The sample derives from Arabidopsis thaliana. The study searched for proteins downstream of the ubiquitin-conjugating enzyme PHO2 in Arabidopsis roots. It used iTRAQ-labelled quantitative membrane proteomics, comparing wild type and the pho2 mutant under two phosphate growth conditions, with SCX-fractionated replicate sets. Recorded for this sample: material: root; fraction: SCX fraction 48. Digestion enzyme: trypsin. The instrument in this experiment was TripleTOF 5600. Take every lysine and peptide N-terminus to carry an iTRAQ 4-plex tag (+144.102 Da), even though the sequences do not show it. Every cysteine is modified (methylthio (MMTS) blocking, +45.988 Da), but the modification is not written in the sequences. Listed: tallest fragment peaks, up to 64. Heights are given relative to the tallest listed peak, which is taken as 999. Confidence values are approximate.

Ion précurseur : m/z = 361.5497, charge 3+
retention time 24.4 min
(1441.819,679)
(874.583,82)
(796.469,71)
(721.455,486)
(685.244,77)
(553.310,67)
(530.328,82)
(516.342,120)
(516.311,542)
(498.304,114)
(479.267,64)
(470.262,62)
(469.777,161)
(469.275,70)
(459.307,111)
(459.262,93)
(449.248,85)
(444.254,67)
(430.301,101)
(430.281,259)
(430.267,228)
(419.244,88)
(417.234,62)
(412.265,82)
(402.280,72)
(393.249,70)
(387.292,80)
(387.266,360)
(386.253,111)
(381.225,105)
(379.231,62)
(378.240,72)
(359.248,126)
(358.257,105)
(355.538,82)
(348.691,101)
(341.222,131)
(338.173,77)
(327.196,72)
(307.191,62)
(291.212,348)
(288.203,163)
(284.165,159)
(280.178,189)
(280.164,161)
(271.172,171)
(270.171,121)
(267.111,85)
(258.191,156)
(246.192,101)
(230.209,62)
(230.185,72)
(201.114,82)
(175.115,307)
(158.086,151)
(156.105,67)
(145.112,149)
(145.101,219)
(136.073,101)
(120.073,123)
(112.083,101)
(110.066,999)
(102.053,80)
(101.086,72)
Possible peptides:
* LTAHEVLR (almost certain, 99%)
Modifications: only the fixed ones; Elemental formula: C45[13C]3H83N14[15N]O13; Precursor mass error: -8.6 ppm; Backbone bonds with an ion: 6 of 7; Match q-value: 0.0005; Measured neutral mass: 1081.627 Da
Ions assigned: y4 at 516.311 | y3 at 387.266 | b3 at 430.281 | y2-NH3 at 271.172 | y2 at 288.203 | b1 at 258.191 | b2 at 359.248 | y4-H2O at 498.304 | b5++ at 348.691 | b3-H2O at 412.265 | y5++ at 327.196 | a3 at 402.280